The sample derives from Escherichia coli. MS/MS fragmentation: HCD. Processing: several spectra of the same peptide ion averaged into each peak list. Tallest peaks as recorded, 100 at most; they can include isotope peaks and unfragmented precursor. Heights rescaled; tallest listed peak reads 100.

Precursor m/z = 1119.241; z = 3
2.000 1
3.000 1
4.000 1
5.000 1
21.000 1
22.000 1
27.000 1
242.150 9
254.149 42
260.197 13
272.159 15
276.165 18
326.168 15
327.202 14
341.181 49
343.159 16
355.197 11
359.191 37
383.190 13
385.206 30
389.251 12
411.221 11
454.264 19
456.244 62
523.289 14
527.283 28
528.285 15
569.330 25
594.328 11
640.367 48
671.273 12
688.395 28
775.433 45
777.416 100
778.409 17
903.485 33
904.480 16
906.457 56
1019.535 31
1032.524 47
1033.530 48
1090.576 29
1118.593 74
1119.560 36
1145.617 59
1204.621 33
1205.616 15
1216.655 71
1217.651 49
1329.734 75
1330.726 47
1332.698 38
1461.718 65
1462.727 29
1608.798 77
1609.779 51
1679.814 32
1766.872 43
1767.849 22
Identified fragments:
y12: 1329.734
y11: 1216.655
b5: 456.244
y10: 1145.617
y11 iso1: 1217.651
y9 iso1: 1033.530
b7: 640.367
y9: 1032.524
y12 iso1: 1330.726
y7: 775.433
y8: 903.485
b16-H2O: 1679.814
b4: 385.206
y6: 688.395
b6: 569.330
y2: 276.165
y8 iso1: 904.480
int. AAIA: 327.202
y3: 389.251
Matches: {"AEIAAIALNPQMPDFN[+0.9840]N[+0.9840]TILALEQSGELLTR": 0.35, "AEIAAIALN[+0.9840]PQMPDFNN[+0.9840]TILALEQSGELLTR": 0.30, "AEIAAIALN[+0.9840]PQMPDFN[+0.9840]NTILALEQSGELLTR": 0.25}
The doubt is over which residue is modified.
Protein: Dipeptidyl carboxypeptidase (dcp, P24171)